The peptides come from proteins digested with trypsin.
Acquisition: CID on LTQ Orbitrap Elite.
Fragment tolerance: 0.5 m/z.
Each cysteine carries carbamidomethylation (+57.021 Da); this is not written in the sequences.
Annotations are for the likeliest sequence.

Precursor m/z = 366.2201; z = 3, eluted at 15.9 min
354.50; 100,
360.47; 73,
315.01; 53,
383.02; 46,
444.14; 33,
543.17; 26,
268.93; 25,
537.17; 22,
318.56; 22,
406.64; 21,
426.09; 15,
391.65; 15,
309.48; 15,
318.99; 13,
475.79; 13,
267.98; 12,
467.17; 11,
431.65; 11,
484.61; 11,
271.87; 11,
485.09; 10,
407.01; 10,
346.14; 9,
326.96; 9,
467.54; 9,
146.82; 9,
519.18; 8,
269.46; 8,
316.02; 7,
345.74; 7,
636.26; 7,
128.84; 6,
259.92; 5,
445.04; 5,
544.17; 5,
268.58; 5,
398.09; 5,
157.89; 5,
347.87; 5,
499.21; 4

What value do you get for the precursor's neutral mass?
Applying (m/z − 1.00728) × 3 yields 1095.638 Da.

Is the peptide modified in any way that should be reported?
Negative.

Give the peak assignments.
146.82 [y1]; 315.01 [y3]; 444.14 [y4]; 543.17 [y5]; 406.64 [y8++]; 484.61 [y9++]; 326.96 [b6++]; 391.65 [b7++]; 426.09 [y4-H2O]; 267.98 [b2-NH3]; 268.58 [b5-H2O++]; 636.26 [b6-NH3]; 475.79 [b9++ or y9-H2O++]; 360.47 [precursor-H2O+++]; 445.04 [y4 13C]; 544.17 [y5 13C]

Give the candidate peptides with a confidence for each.
KRPATVEPAK - 0.99

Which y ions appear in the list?
y1, y3, y4, y5, y8 and y9.

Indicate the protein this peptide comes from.
Efflux pump membrane transporter (A4A59_02835, A0A154IGD5, Rhizobium leguminosarum), residues 1044 to 1053; the same sequence is also encoded elsewhere (other genes: 8).

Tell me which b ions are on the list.
b6 and b7.

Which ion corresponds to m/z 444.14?
It is y4 at m/z 444.14: the last 4 residues (EPAK), charge 1+.